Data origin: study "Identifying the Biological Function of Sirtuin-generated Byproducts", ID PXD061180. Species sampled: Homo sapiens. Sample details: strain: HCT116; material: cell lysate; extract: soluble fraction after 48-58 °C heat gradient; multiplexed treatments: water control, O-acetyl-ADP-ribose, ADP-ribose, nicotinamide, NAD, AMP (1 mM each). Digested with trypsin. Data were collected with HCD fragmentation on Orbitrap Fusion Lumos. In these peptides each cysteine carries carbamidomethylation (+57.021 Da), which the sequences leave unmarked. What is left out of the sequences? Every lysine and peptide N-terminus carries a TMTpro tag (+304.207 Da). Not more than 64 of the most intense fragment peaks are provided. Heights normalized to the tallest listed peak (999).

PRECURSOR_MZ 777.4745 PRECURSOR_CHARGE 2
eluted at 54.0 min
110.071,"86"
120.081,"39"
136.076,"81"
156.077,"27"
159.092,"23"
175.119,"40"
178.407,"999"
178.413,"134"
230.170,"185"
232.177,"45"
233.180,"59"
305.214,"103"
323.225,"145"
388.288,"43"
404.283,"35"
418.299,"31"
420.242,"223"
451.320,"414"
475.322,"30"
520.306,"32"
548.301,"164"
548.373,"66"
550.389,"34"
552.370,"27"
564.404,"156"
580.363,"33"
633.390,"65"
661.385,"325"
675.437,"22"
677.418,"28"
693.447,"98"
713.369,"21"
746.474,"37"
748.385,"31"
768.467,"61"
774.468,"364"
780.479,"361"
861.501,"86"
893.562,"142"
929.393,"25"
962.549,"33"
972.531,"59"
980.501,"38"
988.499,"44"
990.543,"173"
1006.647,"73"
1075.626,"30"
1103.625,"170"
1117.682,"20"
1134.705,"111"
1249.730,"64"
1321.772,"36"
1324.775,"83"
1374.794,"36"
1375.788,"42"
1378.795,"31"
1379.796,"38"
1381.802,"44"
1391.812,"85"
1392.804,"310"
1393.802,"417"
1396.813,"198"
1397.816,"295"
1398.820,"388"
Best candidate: DQLISELK
ID confidence: secure, 99%
Other candidates: none
Calculated mass: 1552.9322 Da
Precursor error: +1.5 ppm
Source protein: Golgin subfamily A member 3 (GOLGA3, Q08378)
Location: 863-870
Species: Homo sapiens
Neutral mass: 1552.934 Da
Peak annotations: 305.214 intact tag, 420.242 b1, 451.320 y1, 520.306 a2, 548.301 b2, 564.404 y2, 633.390 a3, 661.385 b3, 675.437 y3-H2O, 693.447 y3, 746.474 a4, 768.467 prec-H2O 2+, 774.468 b4, 780.479 y4, 861.501 b5, 893.562 y5, 962.549 a6, 972.531 b6-H2O, 990.543 b6, 1006.647 y6, 1075.626 a7, 1103.625 b7, 1117.682 y7-NH3, 1134.705 y7